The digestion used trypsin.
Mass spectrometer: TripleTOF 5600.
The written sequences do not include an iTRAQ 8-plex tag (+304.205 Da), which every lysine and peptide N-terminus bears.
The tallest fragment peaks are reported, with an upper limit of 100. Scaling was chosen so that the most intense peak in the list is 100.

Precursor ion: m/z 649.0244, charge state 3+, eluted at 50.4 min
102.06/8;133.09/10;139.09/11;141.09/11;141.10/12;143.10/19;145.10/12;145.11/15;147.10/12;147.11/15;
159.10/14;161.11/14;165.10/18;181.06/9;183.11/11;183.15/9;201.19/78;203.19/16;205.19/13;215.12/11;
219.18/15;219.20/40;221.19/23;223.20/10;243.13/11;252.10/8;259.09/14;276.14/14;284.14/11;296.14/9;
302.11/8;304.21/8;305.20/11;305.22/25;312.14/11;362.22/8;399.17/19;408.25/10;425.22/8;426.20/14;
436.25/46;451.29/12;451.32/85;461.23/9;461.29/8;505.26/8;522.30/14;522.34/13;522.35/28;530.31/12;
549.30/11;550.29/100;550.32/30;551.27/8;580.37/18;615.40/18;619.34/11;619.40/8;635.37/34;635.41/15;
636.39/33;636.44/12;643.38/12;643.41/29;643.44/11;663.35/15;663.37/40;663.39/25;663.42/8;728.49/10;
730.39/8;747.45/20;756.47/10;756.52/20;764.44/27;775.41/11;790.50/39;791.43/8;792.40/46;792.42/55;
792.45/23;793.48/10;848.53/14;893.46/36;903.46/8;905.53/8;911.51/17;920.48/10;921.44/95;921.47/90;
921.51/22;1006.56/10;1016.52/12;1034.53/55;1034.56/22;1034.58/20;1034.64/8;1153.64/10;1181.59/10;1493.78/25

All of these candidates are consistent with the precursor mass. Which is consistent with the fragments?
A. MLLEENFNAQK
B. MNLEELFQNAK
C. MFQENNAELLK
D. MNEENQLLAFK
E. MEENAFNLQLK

Candidate B: MNLEELFQNAK.

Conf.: firm
What each peak is: Imm-E at 102.06 | a1 at 408.25 | b1 at 436.25 | y1 at 451.32 | a2 at 522.30 | y2 at 522.35 | b2 at 550.29 | y3-17 at 619.34 | a3 at 635.37 | y3 at 636.39 | b3 at 663.39 | y4-17 at 747.45 | y4 at 764.44 | b4-17 at 775.41 | b4 at 792.42 | a5 at 893.46 | b5-18 at 903.46 | y5 at 911.51 | b5 at 921.47 | a6 at 1006.56 | b6-18 at 1016.52 | b6 at 1034.56 | y7 at 1153.64 | b7 at 1181.59